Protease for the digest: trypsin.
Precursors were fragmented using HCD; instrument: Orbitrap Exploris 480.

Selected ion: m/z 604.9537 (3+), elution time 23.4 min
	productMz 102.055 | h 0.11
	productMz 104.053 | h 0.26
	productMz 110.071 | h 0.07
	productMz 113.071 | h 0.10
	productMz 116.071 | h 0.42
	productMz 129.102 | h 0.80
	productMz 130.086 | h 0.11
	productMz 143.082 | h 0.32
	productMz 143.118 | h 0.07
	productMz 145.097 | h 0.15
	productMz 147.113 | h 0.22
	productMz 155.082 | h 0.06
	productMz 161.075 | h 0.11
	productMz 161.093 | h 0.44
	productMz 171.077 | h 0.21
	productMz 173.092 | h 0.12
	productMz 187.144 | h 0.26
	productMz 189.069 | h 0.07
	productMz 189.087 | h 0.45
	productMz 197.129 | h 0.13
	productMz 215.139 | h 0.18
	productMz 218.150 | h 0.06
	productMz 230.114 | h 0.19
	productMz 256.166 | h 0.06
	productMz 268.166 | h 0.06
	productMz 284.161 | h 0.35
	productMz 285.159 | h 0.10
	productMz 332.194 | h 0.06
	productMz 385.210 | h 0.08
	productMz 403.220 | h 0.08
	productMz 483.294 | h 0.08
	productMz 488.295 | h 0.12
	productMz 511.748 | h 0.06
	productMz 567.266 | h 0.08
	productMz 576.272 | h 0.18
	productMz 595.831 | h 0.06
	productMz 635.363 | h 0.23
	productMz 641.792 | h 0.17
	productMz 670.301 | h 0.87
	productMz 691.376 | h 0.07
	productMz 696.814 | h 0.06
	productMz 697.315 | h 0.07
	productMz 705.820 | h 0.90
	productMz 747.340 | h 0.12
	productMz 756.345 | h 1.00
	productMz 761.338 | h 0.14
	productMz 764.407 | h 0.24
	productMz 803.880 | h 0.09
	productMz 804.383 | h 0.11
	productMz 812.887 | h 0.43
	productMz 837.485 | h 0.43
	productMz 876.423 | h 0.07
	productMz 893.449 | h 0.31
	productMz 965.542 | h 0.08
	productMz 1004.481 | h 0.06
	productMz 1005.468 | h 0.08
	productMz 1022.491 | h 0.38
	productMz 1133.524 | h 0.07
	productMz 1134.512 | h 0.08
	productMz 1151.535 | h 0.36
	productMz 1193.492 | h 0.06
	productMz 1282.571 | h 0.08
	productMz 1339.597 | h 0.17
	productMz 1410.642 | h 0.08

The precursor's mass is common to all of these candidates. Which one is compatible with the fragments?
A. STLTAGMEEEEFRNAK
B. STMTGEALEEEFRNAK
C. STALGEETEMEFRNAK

A (STLTAGMEEEEFRNAK). Tally of matched b and y ions: 21 for A, 11 for B and 8 for C.

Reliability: very strong, 99%
Annotation:
756.35: y13^2+
705.82: y12^2+
670.30: y11^2+
129.10: y1-H2O
189.09: b2
161.09: a2
812.89: y14^2+
1022.49: y8
1151.54: y9
284.16: b3-H2O
893.45: y7
187.14: internal TL-CO
104.05: imm. M
764.41: y6
635.36: y5
147.11: y1
171.08: b2-H2O
230.11: internal TAG
576.27: y9^2+
215.14: internal TL
641.79: y10^2+
1339.60: y11
145.10: internal TA-CO
197.13: internal TL-H2O
747.34: y13-H2O^2+
488.30: y4
173.09: internal TA
102.06: imm. E
161.08: internal GM-CO
804.38: y14-H2O^2+ M+1
130.09: y1-NH3
803.88: y14-H2O^2+
385.21: b4-H2O
403.22: b4
1005.47: y8-NH3
1134.51: y9-NH3
1410.64: y12
1282.57: y10
567.27: y9-H2O^2+
1133.52: y9-H2O
876.42: y7-NH3
697.32: y12-H2O^2+ M+1
189.07: internal GM
218.15: y2
511.75: y8^2+
155.08: internal TA-H2O
1004.48: y8-H2O
696.81: y12-H2O^2+
332.19: y3